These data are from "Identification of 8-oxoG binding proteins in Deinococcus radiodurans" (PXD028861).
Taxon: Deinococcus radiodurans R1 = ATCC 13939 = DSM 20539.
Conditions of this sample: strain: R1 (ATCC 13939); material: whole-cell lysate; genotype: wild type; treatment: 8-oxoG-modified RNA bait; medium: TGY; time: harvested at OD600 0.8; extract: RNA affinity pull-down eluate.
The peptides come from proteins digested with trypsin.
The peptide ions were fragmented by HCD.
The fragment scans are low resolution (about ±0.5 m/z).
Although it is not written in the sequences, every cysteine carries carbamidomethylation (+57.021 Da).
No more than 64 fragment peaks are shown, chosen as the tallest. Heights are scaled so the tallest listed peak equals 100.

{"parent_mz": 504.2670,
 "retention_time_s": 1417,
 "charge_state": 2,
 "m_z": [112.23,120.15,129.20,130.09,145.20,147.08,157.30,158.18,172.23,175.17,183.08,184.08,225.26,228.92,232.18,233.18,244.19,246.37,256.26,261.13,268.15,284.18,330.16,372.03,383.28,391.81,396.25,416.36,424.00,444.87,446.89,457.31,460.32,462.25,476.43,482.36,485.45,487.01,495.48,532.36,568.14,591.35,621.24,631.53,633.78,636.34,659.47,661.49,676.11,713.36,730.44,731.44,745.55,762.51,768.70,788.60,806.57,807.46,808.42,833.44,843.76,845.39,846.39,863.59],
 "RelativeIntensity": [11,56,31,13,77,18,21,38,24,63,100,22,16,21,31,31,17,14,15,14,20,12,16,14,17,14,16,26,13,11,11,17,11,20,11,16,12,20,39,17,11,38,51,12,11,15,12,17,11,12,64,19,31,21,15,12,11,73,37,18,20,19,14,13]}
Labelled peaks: 175.17 is y1 +R | 246.37 is y2 +A | 476.43 is y4 +ET | 591.35 is y5 +D | 261.13 is b2 +FL | 532.36 is b4 +RD | 661.49 is b5 +E | 762.51 is b6 +T | 833.44 is b7 +A | 495.48 is p-H2O++
First choice: FLRDETAR 99%
Theoretical neutral mass: 1006.5196 Da; Error: -0.1 ppm; Cleavages seen: 6 of 7; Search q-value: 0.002; Protein match: Uncharacterized protein (DR_1116, Q9RVB3); Residues: 284-291; Residues the ladder does not order: F1-L2